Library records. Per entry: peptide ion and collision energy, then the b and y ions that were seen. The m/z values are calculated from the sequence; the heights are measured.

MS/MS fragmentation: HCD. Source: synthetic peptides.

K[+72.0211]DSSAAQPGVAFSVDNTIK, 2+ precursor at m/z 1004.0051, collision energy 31
mz: 147.113, int: 87 [y1]
mz: 260.197, int: 14 [y2]
mz: 316.150, int: 218 [b2]
mz: 361.245, int: 5 [y3]
mz: 403.182, int: 143 [b3]
mz: 475.287, int: 72 [y4]
mz: 490.214, int: 45 [b4]
mz: 507.249, int: 10 [b10(2+)]
mz: 561.251, int: 87 [b5]
mz: 590.314, int: 35 [y5]
mz: 632.289, int: 178 [b6]
mz: 689.383, int: 25 [y6]
mz: 709.352, int: 4 [b14(2+)]
mz: 759.402, int: 14 [y15(2+)]
mz: 760.347, int: 247 [b7]
mz: 776.415, int: 104 [y7]
mz: 923.483, int: 119 [y8]
mz: 994.520, int: 190 [y9]
mz: 1013.490, int: 20 [b10]
mz: 1084.527, int: 33 [b11]
mz: 1093.589, int: 11 [y10]
mz: 1150.610, int: 39 [y11]
mz: 1247.663, int: 999 [y12]
mz: 1318.627, int: 7 [b13]
mz: 1375.722, int: 65 [y13]
mz: 1417.696, int: 26 [b14]
mz: 1446.759, int: 87 [y14]
mz: 1517.796, int: 35 [y15]
mz: 1691.860, int: 13 [y17]
mz: 1747.813, int: 8 [b17]
mz: 1806.887, int: 13 [y18]

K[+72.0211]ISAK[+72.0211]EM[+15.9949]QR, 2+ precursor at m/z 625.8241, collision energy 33
mz: 175.119, int: 153 [y1]
mz: 303.178, int: 42 [y2]
mz: 314.207, int: 174 [b2]
mz: 401.239, int: 112 [b3]
mz: 450.213, int: 57 [y3]
mz: 472.277, int: 25 [b4]
mz: 579.255, int: 117 [y4]
mz: 779.372, int: 168 [y5]
mz: 850.409, int: 127 [y6]
mz: 937.441, int: 999 [y7]
mz: 1050.525, int: 93 [y8]

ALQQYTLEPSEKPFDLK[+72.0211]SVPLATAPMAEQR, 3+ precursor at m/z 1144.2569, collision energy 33
mz: 175.119, int: 45 [y1]
mz: 185.128, int: 43 [b2]
mz: 252.132, int: 10 [y4(2+)]
mz: 303.178, int: 53 [y2]
mz: 313.187, int: 43 [b3]
mz: 432.220, int: 10 [y3]
mz: 441.246, int: 42 [b4]
mz: 503.257, int: 18 [y4]
mz: 544.282, int: 63 [y10(2+)]
mz: 592.808, int: 44 [y11(2+)]
mz: 604.309, int: 41 [b5]
mz: 705.357, int: 37 [b6]
mz: 731.350, int: 197 [y6]
mz: 802.388, int: 84 [y7]
mz: 818.441, int: 26 [b7]
mz: 903.435, int: 137 [y8]
mz: 947.483, int: 31 [b8]
mz: 974.472, int: 146 [y9]
mz: 1087.556, int: 54 [y10]
mz: 1184.609, int: 999 [y11]
mz: 1242.644, int: 65 [y22(2+)]
mz: 1283.678, int: 56 [y12]
mz: 1307.165, int: 13 [y23(2+)]
mz: 1370.710, int: 111 [y13]
mz: 1414.231, int: 14 [y25(2+)]
mz: 1570.826, int: 26 [y14]
mz: 1747.854, int: 14 [b15]

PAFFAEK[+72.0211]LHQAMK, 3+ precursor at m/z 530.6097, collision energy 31
mz: 139.580, int: 18 [y2(2+)]
mz: 147.113, int: 784 [y1]
mz: 169.097, int: 999 [b2]
mz: 278.153, int: 204 [y2]
mz: 307.658, int: 99 [y5(2+)]
mz: 316.166, int: 366 [b3]
mz: 349.190, int: 159 [y3]
mz: 364.200, int: 49 [y6(2+)]
mz: 432.219, int: 9 [b7(2+)]
mz: 463.234, int: 131 [b4]
mz: 477.249, int: 502 [y4]
mz: 528.779, int: 56 [y8(2+)]
mz: 557.290, int: 95 [b9(2+)]
mz: 564.297, int: 124 [y9(2+)]
mz: 614.308, int: 374 [y5]
mz: 637.832, int: 231 [y10(2+)]
mz: 656.838, int: 37 [b11(2+)]
mz: 711.366, int: 132 [y11(2+)]
mz: 727.392, int: 247 [y6]
mz: 746.884, int: 135 [y12(2+)]
mz: 863.430, int: 47 [b7]
mz: 927.508, int: 265 [y7]
mz: 1056.551, int: 171 [y8]
mz: 1127.588, int: 246 [y9]
mz: 1274.656, int: 37 [y10]
mz: 1421.725, int: 3 [y11]

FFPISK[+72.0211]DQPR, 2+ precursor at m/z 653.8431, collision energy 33
mz: 175.119, int: 246 [y1]
mz: 272.172, int: 103 [y2]
mz: 295.144, int: 125 [b2]
mz: 400.230, int: 188 [y3]
mz: 506.775, int: 428 [y8(2+)]
mz: 515.257, int: 80 [y4]
mz: 715.373, int: 115 [y5]
mz: 802.405, int: 999 [y6]
mz: 915.489, int: 355 [y7]
mz: 1012.542, int: 775 [y8]

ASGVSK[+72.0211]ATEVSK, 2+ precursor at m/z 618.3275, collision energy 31
mz: 147.113, int: 467 [y1]
mz: 159.076, int: 197 [b2]
mz: 216.098, int: 265 [b3]
mz: 234.145, int: 321 [y2]
mz: 315.166, int: 74 [b4]
mz: 333.213, int: 168 [y3]
mz: 402.198, int: 43 [b5]
mz: 417.732, int: 38 [y7(2+)]
mz: 461.248, int: 134 [y8(2+)]
mz: 462.256, int: 178 [y4]
mz: 563.304, int: 154 [y5]
mz: 602.314, int: 55 [b6]
mz: 634.341, int: 484 [y6]
mz: 673.352, int: 33 [b7]
mz: 834.457, int: 276 [y7]
mz: 903.442, int: 69 [b9]
mz: 921.489, int: 999 [y8]
mz: 1020.557, int: 68 [y9]
mz: 1077.579, int: 162 [y10]

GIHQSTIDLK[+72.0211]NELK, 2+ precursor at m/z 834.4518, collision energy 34
mz: 147.113, int: 427 [y1]
mz: 260.197, int: 264 [y2]
mz: 308.172, int: 867 [b3]
mz: 389.239, int: 89 [y3]
mz: 436.230, int: 380 [b4]
mz: 503.282, int: 391 [y4]
mz: 523.262, int: 97 [b5]
mz: 624.310, int: 76 [b6]
mz: 703.398, int: 237 [y5]
mz: 749.399, int: 484 [y12(2+)]
mz: 816.483, int: 275 [y6]
mz: 852.421, int: 216 [b8]
mz: 931.509, int: 298 [y7]
mz: 965.505, int: 223 [b9]
mz: 1044.594, int: 235 [y8]
mz: 1145.641, int: 243 [y9]
mz: 1165.621, int: 102 [b10]
mz: 1232.673, int: 999 [y10]
mz: 1360.732, int: 345 [y11]
mz: 1408.707, int: 134 [b12]

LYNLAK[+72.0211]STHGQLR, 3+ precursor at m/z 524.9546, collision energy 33
mz: 175.119, int: 537 [y1]
mz: 277.155, int: 249 [b2]
mz: 288.203, int: 460 [y2]
mz: 305.675, int: 128 [y5(2+)]
mz: 356.198, int: 54 [y6(2+)]
mz: 391.198, int: 259 [b3]
mz: 399.714, int: 89 [y7(2+)]
mz: 416.262, int: 97 [y3]
mz: 473.283, int: 405 [y4]
mz: 499.773, int: 435 [y8(2+)]
mz: 504.282, int: 83 [b4]
mz: 535.291, int: 689 [y9(2+)]
mz: 575.319, int: 66 [b5]
mz: 591.833, int: 408 [y10(2+)]
mz: 610.342, int: 364 [y5]
mz: 648.855, int: 516 [y11(2+)]
mz: 711.390, int: 250 [y6]
mz: 730.386, int: 217 [y12(2+)]
mz: 798.422, int: 999 [y7]
mz: 998.538, int: 524 [y8]
mz: 1069.575, int: 570 [y9]
mz: 1182.659, int: 47 [y10]

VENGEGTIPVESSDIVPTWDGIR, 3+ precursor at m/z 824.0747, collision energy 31
mz: 175.119, int: 61 [y1]
mz: 229.118, int: 73 [b2]
mz: 288.203, int: 20 [y2]
mz: 323.669, int: 3 [y5(2+)]
mz: 343.161, int: 24 [b3]
mz: 345.224, int: 253 [y3]
mz: 374.193, int: 11 [y6(2+)]
mz: 400.183, int: 16 [b4]
mz: 422.719, int: 227 [y7(2+)]
mz: 460.251, int: 40 [y4]
mz: 472.253, int: 29 [y8(2+)]
mz: 529.225, int: 35 [b5]
mz: 586.247, int: 16 [b6]
mz: 629.825, int: 2 [y11(2+)]
mz: 646.331, int: 92 [y5]
mz: 687.294, int: 46 [b7]
mz: 747.378, int: 79 [y6]
mz: 800.378, int: 142 [b8]
mz: 835.923, int: 12 [y15(2+)]
mz: 844.431, int: 999 [y7]
mz: 897.431, int: 7 [b9]
mz: 943.500, int: 215 [y8]
mz: 996.500, int: 26 [b10]
mz: 1036.021, int: 1 [y19(2+)]
mz: 1056.584, int: 83 [y9]
mz: 1064.531, int: 1 [y20(2+)]
mz: 1125.542, int: 12 [b11]
mz: 1171.611, int: 44 [y10]
mz: 1212.574, int: 3 [b12]
mz: 1258.643, int: 32 [y11]
mz: 1299.606, int: 2 [b13]
mz: 1345.675, int: 28 [y12]
mz: 1414.633, int: 32 [b14]
mz: 1474.717, int: 13 [y13]
mz: 1527.717, int: 8 [b15]
mz: 1573.786, int: 2 [y14]
mz: 1626.786, int: 1 [b16]
mz: 1670.838, int: 5 [y15]

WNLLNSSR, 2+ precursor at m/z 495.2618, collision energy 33
mz: 175.119, int: 190 [y1]
mz: 262.151, int: 90 [y2]
mz: 301.130, int: 396 [b2]
mz: 349.183, int: 132 [y3]
mz: 414.214, int: 87 [b3]
mz: 463.226, int: 715 [y4]
mz: 576.310, int: 920 [y5]
mz: 689.394, int: 999 [y6]
mz: 803.437, int: 877 [y7]
mz: 815.405, int: 20 [b7]

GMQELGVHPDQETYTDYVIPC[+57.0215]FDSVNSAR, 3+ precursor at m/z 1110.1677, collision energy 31
mz: 175.119, int: 33 [y1]
mz: 189.069, int: 19 [b2]
mz: 246.156, int: 10 [y2]
mz: 317.128, int: 30 [b3]
mz: 333.188, int: 17 [y3]
mz: 446.170, int: 49 [b4]
mz: 447.231, int: 34 [y4]
mz: 528.232, int: 23 [y9(2+)]
mz: 559.254, int: 27 [b5]
mz: 576.759, int: 422 [y10(2+)]
mz: 616.276, int: 11 [b6]
mz: 633.331, int: 170 [y6]
mz: 661.296, int: 9 [b12(2+)]
mz: 711.820, int: 19 [b13(2+)]
mz: 715.344, int: 18 [b7]
mz: 748.358, int: 60 [y7]
mz: 764.367, int: 7 [y13(2+)]
mz: 793.351, int: 21 [b14(2+)]
mz: 821.880, int: 3 [y14(2+)]
mz: 843.875, int: 10 [b15(2+)]
mz: 852.403, int: 35 [b8]
mz: 895.427, int: 90 [y8]
mz: 901.388, int: 87 [b16(2+)]
mz: 953.936, int: 2 [y16(2+)]
mz: 982.920, int: 48 [b17(2+)]
mz: 1032.454, int: 37 [b18(2+)]
mz: 1055.458, int: 67 [y9]
mz: 1064.483, int: 7 [b10]
mz: 1088.996, int: 8 [b19(2+)]
mz: 1137.523, int: 6 [b20(2+)]
mz: 1152.510, int: 999 [y10]
mz: 1192.542, int: 5 [b11]
mz: 1217.538, int: 6 [b21(2+)]
mz: 1265.594, int: 149 [y11]
mz: 1307.579, int: 3 [y22(2+)]
mz: 1321.584, int: 19 [b12]
mz: 1364.663, int: 31 [y12]
mz: 1385.624, int: 2 [y24(2+)]
mz: 1422.632, int: 27 [b13]
mz: 1498.657, int: 1 [b26(2+)]
mz: 1527.726, int: 10 [y13]
mz: 1570.717, int: 1 [y27(2+)]
mz: 1585.695, int: 13 [b14]
mz: 1642.753, int: 7 [y14]
mz: 1686.743, int: 1 [b15]
mz: 1743.801, int: 3 [y15]
mz: 1801.770, int: 13 [b16]
mz: 1964.833, int: 2 [b17]